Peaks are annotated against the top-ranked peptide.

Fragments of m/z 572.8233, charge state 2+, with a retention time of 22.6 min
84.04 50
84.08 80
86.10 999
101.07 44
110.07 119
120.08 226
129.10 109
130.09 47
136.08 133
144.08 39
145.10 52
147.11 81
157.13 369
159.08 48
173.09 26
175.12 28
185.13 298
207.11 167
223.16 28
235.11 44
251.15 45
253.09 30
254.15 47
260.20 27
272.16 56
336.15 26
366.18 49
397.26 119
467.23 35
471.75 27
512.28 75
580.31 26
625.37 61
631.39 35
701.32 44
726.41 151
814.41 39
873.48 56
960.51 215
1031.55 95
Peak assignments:
ion	m/z
y1	147.11
y2	260.20
y3	397.26
y4	512.28
y5	625.37
y6	726.41
y7	873.48
y8	960.51
y9	1031.55
b2	185.13
b3	272.16
y1-H2O	129.10
y1-NH3	130.09
y8-H2O 2+	471.75
b3-H2O	254.15
a2	157.13
int(AS)	159.08
int(SF-CO)	207.11
int(HI-CO)	223.16
int(SF)	235.11
int(HI)	251.15
int(DH)	253.09
int(SFT)	336.15
int(IDH)	366.18
int(TIDH)	467.23
imm. K-NH3	84.08
imm. L/I	86.10
imm. H	110.07
imm. F	120.08
First choice: IASFTIDHIK
ID confidence: 99%
Formula: C53H85N13O15 | Calculated mass: 1143.6288 Da | Share of listed intensity explained: 88% | Measured neutral mass: 1143.632 Da | Residues whose order the peaks leave open: none

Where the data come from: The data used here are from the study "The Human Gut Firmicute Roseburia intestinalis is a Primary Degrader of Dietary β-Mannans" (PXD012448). The sample was taken from Roseburia intestinalis L1-82. For digestion, trypsin was used. MS2 spectra: HCD, acquired on Q Exactive.